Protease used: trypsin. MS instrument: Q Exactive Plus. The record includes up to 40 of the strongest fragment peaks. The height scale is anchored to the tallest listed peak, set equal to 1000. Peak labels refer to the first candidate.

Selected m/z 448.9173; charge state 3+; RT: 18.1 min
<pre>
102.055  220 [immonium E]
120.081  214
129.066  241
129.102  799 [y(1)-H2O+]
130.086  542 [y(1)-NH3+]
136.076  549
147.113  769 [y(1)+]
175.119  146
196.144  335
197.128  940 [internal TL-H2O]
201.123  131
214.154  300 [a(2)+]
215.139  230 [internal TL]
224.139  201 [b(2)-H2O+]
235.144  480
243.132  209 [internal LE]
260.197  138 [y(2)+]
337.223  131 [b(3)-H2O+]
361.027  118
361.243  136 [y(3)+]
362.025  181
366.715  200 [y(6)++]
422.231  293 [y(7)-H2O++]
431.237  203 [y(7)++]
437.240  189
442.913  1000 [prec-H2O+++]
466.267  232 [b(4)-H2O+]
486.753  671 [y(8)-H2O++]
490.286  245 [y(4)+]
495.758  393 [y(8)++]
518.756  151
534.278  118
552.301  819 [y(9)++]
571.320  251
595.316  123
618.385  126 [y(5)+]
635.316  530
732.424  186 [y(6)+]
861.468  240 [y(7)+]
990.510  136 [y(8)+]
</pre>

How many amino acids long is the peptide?
Number of residues: 11.

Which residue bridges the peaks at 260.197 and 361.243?
It works out to 101.046, which fits threonine (T) (residue mass 101.048).

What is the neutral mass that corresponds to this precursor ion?
First m/z − 1.00728, then × 3: 1343.730 Da.

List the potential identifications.
  QILEENKETLK (very high, 99%)

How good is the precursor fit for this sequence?
Taking 448.9172 as the calculated m/z, the error equals +0.3 ppm.